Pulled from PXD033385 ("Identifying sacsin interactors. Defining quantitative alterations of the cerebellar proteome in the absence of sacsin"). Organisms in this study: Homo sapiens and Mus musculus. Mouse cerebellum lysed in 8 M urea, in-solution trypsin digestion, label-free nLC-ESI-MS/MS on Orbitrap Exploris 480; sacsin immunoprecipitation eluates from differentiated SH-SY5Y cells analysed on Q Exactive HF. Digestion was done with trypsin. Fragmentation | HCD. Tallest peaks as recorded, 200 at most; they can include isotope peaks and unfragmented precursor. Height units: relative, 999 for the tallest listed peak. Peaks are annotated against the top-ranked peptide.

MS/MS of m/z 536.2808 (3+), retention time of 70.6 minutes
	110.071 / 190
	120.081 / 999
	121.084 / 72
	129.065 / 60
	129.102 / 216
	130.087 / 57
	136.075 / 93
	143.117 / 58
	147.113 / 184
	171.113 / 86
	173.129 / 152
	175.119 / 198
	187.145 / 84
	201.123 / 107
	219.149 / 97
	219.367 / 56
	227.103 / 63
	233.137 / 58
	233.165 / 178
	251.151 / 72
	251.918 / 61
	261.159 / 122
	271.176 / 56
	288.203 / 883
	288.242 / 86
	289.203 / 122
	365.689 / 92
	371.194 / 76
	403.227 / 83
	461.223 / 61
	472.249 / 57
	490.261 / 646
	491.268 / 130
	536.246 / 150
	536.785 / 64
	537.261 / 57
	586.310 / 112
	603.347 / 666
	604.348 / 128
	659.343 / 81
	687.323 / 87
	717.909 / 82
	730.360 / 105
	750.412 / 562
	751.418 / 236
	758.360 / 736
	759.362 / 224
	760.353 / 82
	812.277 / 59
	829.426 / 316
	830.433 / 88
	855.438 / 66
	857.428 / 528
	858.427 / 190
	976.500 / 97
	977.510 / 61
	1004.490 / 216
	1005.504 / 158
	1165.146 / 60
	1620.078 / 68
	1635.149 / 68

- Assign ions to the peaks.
  120.081 immonium F | 121.084 immonium F isotope | 143.117 int(GL-28) | 171.113 int(GL) | 173.129 int(IS-28) | 175.119 y1 | 201.123 int(IS) | 233.165 int(FI-28) | 261.159 int(FI) | 271.176 y2-17 | 288.203 y2 | 403.227 y3 | 472.249 y4-18 | 490.261 y4 | 491.268 y4 isotope | 603.347 y5 | 604.348 y5 isotope | 687.323 b7 | 730.360 a8 | 750.412 y6 | 751.418 y6 isotope | 758.360 b8 | 759.362 b8 isotope | 857.428 b9 | 858.427 b9 isotope | 976.500 a10 | 977.510 a10 isotope | 1004.490 b10

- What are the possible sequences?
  {"GDGMRGLAVFISDIR": 0.99}

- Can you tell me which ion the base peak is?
  The signal at m/z 120.081 corresponds to immonium F, namely the immonium ion of phenylalanine.